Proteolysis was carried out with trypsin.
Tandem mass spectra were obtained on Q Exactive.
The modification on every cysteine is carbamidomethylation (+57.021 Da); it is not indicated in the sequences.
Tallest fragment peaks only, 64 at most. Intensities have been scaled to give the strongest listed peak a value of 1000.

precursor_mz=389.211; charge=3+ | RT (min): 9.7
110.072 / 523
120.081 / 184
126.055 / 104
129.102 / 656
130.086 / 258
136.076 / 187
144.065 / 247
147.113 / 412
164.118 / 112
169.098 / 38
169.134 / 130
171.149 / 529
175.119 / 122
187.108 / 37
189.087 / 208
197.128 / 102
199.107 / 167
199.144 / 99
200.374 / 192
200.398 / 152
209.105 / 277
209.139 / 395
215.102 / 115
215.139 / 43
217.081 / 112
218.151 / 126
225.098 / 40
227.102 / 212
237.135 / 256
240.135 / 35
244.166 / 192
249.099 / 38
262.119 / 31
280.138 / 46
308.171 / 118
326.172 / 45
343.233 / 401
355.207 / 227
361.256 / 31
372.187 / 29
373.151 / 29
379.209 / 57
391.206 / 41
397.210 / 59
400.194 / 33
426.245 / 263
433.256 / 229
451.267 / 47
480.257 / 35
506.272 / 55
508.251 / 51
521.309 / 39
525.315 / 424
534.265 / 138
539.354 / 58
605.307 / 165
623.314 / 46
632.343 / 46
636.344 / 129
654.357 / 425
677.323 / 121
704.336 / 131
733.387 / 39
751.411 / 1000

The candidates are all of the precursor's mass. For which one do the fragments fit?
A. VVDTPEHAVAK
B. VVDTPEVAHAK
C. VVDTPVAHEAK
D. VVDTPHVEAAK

(B)
Ion types: b and y; matched: 6 for A, 8 for B, 5 for C and 5 for D.

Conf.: almost certain
Matched peaks:
110.072  imm. H
129.102  y_1-H2O
130.086  y_1-NH3
147.113  y_1
171.149  a_2
187.108  int(VD-CO)
189.087  int(DT-CO)
199.107  int(TP)
199.144  b_2
209.105  int(AH)
215.102  int(VD)
217.081  int(DT)
218.151  y_2
227.102  int(PE)
308.171  int(VAH)
326.172  int(PEV)
355.207  y_3
379.209  int(VAHA)
397.210  b_4-H2O
426.245  y_4
525.315  y_5
534.265  int(PEVAH)
605.307  int(PEVAHA)
636.344  y_6-H2O
654.357  y_6
751.411  y_7